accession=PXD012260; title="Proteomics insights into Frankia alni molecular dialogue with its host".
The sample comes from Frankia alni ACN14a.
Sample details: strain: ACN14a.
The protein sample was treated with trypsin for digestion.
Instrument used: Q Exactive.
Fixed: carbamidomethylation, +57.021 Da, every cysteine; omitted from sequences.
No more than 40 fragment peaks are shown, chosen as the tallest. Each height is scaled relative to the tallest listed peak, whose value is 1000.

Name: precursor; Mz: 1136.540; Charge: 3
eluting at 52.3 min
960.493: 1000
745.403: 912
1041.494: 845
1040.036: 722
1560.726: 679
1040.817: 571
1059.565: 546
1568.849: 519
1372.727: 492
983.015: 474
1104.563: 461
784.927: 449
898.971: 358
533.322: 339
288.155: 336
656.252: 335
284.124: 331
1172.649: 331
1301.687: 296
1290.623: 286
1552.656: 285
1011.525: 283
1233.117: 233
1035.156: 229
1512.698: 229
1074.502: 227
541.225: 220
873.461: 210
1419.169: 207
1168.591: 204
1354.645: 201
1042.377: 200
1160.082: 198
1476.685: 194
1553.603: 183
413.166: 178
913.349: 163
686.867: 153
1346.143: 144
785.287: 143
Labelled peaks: 533.322 [y(4)], 745.403 [y(6)], 873.461 [y(7)], 960.493 [y(8)], 1059.565 [y(9)], 1172.649 [y(10)], 1301.687 [y(11)], 1372.727 [y(12)], 686.867 [y(12)^2+], 1568.849 [y(14)], 784.927 [y(14)^2+], 898.971 [y(17)^2+], 983.015 [y(19)^2+], 1011.525 [y(20)^2+], 1040.036 [y(21)^2+], 1104.563 [y(22)^2+], 1168.591 [y(23)^2+], 1233.117 [y(24)^2+], 1290.623 [y(25)^2+], 1354.645 [y(26)^2+], 1419.169 [y(27)^2+], 1476.685 [y(28)^2+], 1560.726 [y(30)^2+], 1040.817 [y(30)^3+], 1074.502 [y(31)^3+], 288.155 [b(3)], 1160.082 [y(23)-NH3^2+], 1346.143 [y(26)-NH3^2+], 284.124 [int PAD], 413.166 [int PADE], 541.225 [int PADEQ], 656.252 [int PADEQD]
Proposed sequence: SVTPADEQDEQEGGPAGGNPVAELVSQPDKVMR
Match probability: 99%
Chemical formula: C141H227N41O55S; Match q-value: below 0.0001; Source protein: Bacterial proteasome activator (FRAAL6599, Q0RBG4); Species: Frankia alni